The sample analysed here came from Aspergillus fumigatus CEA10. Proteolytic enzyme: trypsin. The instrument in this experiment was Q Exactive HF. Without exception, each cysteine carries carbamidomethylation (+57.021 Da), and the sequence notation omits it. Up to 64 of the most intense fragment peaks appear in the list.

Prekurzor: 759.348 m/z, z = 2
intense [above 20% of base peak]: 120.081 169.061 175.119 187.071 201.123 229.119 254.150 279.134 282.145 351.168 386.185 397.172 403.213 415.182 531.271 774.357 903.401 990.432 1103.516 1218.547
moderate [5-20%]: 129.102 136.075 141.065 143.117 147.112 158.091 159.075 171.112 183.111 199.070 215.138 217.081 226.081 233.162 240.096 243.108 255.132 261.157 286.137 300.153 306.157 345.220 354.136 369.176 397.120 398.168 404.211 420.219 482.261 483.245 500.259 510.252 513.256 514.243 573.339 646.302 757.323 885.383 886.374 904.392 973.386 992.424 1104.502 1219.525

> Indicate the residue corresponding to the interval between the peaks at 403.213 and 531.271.
Measured gap 128.058 versus residue mass 128.059: a match to glutamine (Q).

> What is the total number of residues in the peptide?
13 residues long.

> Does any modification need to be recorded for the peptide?
None.

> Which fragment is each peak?
175.119 = y1 | 306.157 = y2 | 403.213 = y3 | 531.271 = y4 | 646.302 = y5 | 774.357 = y6 | 903.401 = y7 | 990.432 = y8 | 1103.516 = y9 | 1218.547 = y10 | 187.071 = b2 | 300.153 = b3 | 415.182 = b4 | 158.091 = y1-NH3 | 386.185 = y3-NH3 | 514.243 = y4-NH3 | 757.323 = y6-NH3 | 885.383 = y7-H2O | 886.374 = y7-NH3 | 169.061 = b2-H2O | 282.145 = b3-H2O | 397.172 = b4-H2O | 510.252 = b5-H2O | 159.075 = a2 | 143.117 = GL-CO internal | 171.112 = GL internal | 183.111 = LS-H2O internal | 199.070 = SE-H2O internal | 201.123 = LS internal | 217.081 = SE internal | 229.119 = LD internal | 286.137 = GLD internal

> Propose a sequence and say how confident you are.
EGLDLSEQDQPMR
Assignment confidence: confident

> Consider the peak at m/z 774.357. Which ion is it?
The m/z 774.357 peak is y6, meaning the last 6 residues (QDQPMR), charge 1+.

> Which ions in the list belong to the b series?
b2, b3 and b4.

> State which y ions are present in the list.
y1, y2, y3, y4, y5, y6, y7, y8, y9 and y10.